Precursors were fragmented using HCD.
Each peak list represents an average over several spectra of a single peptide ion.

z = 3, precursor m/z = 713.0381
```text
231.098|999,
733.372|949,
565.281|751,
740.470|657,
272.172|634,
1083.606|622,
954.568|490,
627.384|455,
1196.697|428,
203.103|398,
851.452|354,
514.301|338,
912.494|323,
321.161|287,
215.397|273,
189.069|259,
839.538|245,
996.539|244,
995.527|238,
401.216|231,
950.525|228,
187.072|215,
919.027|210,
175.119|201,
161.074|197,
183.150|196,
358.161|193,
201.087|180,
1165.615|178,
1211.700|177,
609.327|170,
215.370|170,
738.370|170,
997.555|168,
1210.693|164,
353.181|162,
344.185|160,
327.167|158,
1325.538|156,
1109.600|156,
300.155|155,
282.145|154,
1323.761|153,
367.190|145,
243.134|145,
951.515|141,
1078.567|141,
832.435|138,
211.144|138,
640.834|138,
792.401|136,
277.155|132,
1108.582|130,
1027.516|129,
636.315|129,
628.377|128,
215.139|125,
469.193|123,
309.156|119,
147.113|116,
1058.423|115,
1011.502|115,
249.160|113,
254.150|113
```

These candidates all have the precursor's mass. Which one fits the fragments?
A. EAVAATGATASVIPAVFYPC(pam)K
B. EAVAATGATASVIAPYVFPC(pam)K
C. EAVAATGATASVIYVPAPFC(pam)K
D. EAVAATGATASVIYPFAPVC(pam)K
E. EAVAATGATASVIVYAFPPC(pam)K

C fits best.

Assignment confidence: 0.99
Fragment assignments: 147.113 y1+ | 201.087 b2+ | 282.145 b3-H2O+ | 300.155 b3+ | 321.161 y2+ | 353.181 b4-H2O+ | 367.190 y6++ | 565.281 y4+ | 636.315 y5+ | 733.372 y6+ | 832.435 y7+ | 1011.502 b12-H2O+ | 1108.582 y9+ | 1109.600 y9+ 13C